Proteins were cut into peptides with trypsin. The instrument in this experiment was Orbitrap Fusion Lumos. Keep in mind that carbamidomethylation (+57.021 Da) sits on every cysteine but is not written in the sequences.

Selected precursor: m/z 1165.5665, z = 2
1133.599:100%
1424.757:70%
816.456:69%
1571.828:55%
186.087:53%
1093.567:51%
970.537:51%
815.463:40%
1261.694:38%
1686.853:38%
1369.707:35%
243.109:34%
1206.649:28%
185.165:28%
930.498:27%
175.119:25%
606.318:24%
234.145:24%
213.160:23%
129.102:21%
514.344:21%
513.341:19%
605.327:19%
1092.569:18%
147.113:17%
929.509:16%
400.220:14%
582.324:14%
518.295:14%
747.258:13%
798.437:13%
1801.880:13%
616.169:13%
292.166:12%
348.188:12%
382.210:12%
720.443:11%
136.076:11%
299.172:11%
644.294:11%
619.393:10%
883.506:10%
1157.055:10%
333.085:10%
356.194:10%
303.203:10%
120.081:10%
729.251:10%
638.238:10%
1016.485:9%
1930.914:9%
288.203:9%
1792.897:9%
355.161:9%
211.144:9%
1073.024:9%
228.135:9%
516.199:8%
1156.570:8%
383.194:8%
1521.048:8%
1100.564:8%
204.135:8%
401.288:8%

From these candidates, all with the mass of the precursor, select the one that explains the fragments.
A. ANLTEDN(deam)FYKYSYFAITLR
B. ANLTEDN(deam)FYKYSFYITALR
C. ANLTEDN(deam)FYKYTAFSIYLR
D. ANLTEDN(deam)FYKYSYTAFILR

Selected: D, ANLTEDN(deam)FYKYSYTAFILR. Matches (b and y ions) = 18 for A, 17 for B, 17 for C and 20 for D.

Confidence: very high, 99%
Fragment ions:
mz,ion
175.12,y1
288.20,y2
401.29,y3
619.39,y5
720.44,y6
883.51,y7
970.54,y8
1133.60,y9
1261.69,y10
1424.76,y11
1571.83,y12
1686.85,y13
1801.88,y14
1930.91,y15
1016.49,y16^2
1073.02,y17^2
186.09,b2
299.17,b3
400.22,b4
644.29,b6
382.21,b4-18
383.19,b4-17
1156.57,parent-18^2
1157.06,parent-17^2
228.14,internal-NL
292.17,internal-YK
120.08,immonium F
136.08,immonium Y